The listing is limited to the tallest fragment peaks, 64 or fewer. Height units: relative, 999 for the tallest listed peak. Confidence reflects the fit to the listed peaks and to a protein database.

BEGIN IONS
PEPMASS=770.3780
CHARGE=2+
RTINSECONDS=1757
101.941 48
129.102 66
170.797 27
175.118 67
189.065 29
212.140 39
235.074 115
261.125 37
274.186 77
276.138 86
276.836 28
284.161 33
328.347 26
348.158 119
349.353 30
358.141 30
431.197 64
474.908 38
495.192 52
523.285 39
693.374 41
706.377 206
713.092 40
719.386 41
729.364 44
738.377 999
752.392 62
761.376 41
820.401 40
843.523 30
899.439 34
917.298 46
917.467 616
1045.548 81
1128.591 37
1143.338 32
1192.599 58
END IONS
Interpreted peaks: 175.118 is y1 +R, 274.186 is y2 +V, 820.401 is y7, 917.467 is y8 +P, 1045.548 is y9 +K, 523.285 is y9^2+, 1192.599 is y10 +M[Oxidation], 235.074 is b2 +M[Oxidation]S, 348.158 is b3 +L, 495.192 is b4 +M[Oxidation], 1128.591 is y10-64, 284.161 is b3-64, 431.197 is b4-64, 738.377 is p-64^2+, 761.376 is p-18^2+
Candidate: M[Oxidation]SLM[Oxidation]KPTTNTEVR, probability 99%
PTMs: oxidation on M1 and oxidation on M4
Matched intensity: 70%
Cleavages seen: 7 of 12
Species: Marchantia polymorpha
Neutral mass: 1538.741 Da
Order not fixed by the main ion series: M1-S2, T7-E11

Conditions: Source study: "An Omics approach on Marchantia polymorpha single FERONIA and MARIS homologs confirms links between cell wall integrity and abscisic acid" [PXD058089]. Sample source (organism): Marchantia polymorpha. Enzymatic digestion was performed using trypsin. Measured on Q Exactive Plus (HCD).